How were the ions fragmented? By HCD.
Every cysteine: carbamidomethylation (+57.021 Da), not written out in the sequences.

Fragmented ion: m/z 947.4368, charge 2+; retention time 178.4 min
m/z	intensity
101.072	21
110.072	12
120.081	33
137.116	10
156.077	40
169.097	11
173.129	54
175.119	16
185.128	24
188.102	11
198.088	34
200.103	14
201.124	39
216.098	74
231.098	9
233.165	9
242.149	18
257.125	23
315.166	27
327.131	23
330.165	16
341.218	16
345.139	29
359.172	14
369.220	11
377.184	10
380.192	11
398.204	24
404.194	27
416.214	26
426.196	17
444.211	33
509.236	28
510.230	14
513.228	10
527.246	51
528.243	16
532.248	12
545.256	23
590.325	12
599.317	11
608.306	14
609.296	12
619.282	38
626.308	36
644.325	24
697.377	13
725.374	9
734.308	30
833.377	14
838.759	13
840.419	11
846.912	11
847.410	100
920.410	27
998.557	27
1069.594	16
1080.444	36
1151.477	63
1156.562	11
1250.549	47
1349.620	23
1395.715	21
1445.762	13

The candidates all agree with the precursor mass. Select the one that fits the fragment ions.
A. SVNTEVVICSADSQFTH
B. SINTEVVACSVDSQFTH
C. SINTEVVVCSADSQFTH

Choice B (SINTEVVACSVDSQFTH).

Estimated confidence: 0.99
Annotation:
156.08	y1
257.13	y2
404.19	y3
532.25	y4
619.28	y5
734.31	y6
833.38	y7
920.41	y8
1080.44	y9
1151.48	y10
1250.55	y11
1349.62	y12
201.12	b2
315.17	b3
416.21	b4
545.26	b5
644.33	b6
398.20	b4-H2O
527.25	b5-H2O
626.31	b6-H2O
725.37	b7-H2O
173.13	a2
188.10	internal NT-CO
198.09	internal NT-H2O
216.10	internal NT
231.10	internal TE
327.13	internal NTE-H2O
330.17	internal TEV
345.14	internal NTE
359.17	internal QFT-H2O
377.18	internal QFT
444.21	internal NTEV
101.07	imm. Q
110.07	imm. H
120.08	imm. F